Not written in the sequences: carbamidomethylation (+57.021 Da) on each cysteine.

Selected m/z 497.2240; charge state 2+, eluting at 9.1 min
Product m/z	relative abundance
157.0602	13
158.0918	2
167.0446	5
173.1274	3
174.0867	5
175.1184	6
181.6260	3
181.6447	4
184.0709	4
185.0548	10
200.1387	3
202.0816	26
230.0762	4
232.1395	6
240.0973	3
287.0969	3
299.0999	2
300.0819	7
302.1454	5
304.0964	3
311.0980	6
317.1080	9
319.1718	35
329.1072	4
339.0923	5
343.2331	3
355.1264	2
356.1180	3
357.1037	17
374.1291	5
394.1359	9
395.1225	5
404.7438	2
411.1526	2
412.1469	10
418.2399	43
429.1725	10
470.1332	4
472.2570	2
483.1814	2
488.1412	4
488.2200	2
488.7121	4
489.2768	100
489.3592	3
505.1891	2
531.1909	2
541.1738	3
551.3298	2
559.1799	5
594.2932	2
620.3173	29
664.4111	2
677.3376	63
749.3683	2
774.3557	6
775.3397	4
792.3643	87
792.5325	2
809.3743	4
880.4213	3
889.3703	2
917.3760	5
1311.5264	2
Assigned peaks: 175.1184 = y1 +R, 232.1395 = y2 +G, 319.1718 = y3 +S, 418.2399 = y4 +V, 489.2768 = y5 +A, 620.3173 = y6 +M, 677.3376 = y7 +G, 792.3643 = y8 +D, 202.0816 = b2 +SN, 317.1080 = b3 +D, 374.1291 = b4 +G, 158.0918 = y1-NH3, 302.1454 = y3-NH3, 774.3557 = y8-H2O, 775.3397 = y8-NH3, 184.0709 = b2-H2O, 185.0548 = b2-NH3, 299.0999 = b3-H2O, 300.0819 = b3-NH3, 356.1180 = b4-H2O, 357.1037 = b4-NH3, 488.1412 = b5-NH3, 559.1799 = b6-NH3, 174.0867 = a2, 488.2200 = precursor-H2O++, 488.7121 = precursor-NH3++, 230.0762 = int(ND), 287.0969 = int(NDG), 304.0964 = int(DGM)
Possible peptides: {"SNDGMAVSGR": "very strong"}
PTMs: none; Elemental formula: C37H64N14O16S; Error: -1.1 ppm; Cleavages seen: 8 of 9; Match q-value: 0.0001; Protein: E3 ubiquitin-protein ligase RSP5 (RSP5, P39940); Protein positions: 121-130; Taxon: Saccharomyces cerevisiae

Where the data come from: Sample: Saccharomyces cerevisiae. Conditions of this sample: strain: BY4741; material: isolated vacuoles; genotype: vps35 deletion; time: stationary phase. Peptides were generated by digestion with trypsin. Mass spectrometer Orbitrap Eclipse, fragmentation HCD.